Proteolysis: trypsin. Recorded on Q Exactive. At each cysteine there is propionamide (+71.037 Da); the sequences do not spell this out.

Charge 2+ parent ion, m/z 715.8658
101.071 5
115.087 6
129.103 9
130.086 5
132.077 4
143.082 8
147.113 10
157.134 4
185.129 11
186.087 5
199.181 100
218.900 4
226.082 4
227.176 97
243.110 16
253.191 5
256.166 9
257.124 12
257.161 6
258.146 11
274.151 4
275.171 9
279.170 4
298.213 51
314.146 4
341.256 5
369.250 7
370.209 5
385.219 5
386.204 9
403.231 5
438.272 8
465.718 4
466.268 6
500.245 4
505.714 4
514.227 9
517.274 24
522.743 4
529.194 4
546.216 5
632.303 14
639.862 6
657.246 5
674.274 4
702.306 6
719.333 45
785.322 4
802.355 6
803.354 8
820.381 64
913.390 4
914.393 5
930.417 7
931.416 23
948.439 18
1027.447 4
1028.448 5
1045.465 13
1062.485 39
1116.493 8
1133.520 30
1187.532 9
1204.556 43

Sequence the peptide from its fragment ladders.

Neutral mass 1429.717 Da (precursor m/z 715.8658, 2+).

Stepping through the y ions from the C-terminus, beginning from water plus a proton (19.018):
y1 147.113: +128.095 = K
y2 275.171: +128.058 = Q
y3 403.231: +128.060 = Q
y4 517.274: +114.043 = N
y5 632.303: +115.029 = D
y6 719.333: +87.030 = S
y7 820.381: +101.048 = T
y8 948.439: +128.058 = Q
y9 1062.485: +114.046 = N
y10 1133.520: +71.035 = A
y11 1204.556: +71.036 = A
How far from the last y ion to MH+? 226.17 = maybe L/I + L/I

b ladder as read from the N-terminus, with a proton (1.007) as the base:
b2 227.176: +226.169 = maybe L/I + L/I
b3 298.213: +71.037 = A
b4 369.250: +71.037 = A

Putting the steps together: [226.169 Da]AANQTSDNQQK. This is not a full sequence.

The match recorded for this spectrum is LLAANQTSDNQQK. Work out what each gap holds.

The gap of 226.169 is LL, calculated 226.168.
Peptide mass: 1429.716 Da (calculated).

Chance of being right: 99%
Peaks accounted for: 147.113 is y1 +K, 275.171 is y2 +Q, 403.231 is y3 +Q, 517.274 is y4 +N, 632.303 is y5 +D, 719.333 is y6 +S, 820.381 is y7 +T, 948.439 is y8 +Q, 1062.485 is y9 +N, 1133.520 is y10 +A, 1204.556 is y11 +A, 227.176 is b2 +LL, 298.213 is b3 +A, 369.250 is b4 +A, 129.103 is y1-H2O, 130.086 is y1-NH3, 257.161 is y2-H2O, 258.146 is y2-NH3, 385.219 is y3-H2O, 386.204 is y3-NH3, 500.245 is y4-NH3, 702.306 is y6-NH3, 803.354 is y7-NH3, 931.416 is y8-NH3, 465.718 is y8-H2O 2+, 1045.465 is y9-NH3, 522.743 is y9-H2O 2+, 1116.493 is y10-NH3, 1187.532 is y11-NH3, 466.268 is b5-NH3, 199.181 is a2, 341.256 is a4, 115.087 is internal AA-CO, 143.082 is internal AA, 157.134 is internal LA-CO, 185.129 is internal LA, 186.087 is internal AN, 243.110 is internal NQ, 256.166 is internal LAA, 257.124 is internal QQ, 314.146 is internal ANQ, 370.209 is internal LAAN, 101.071 is imm Q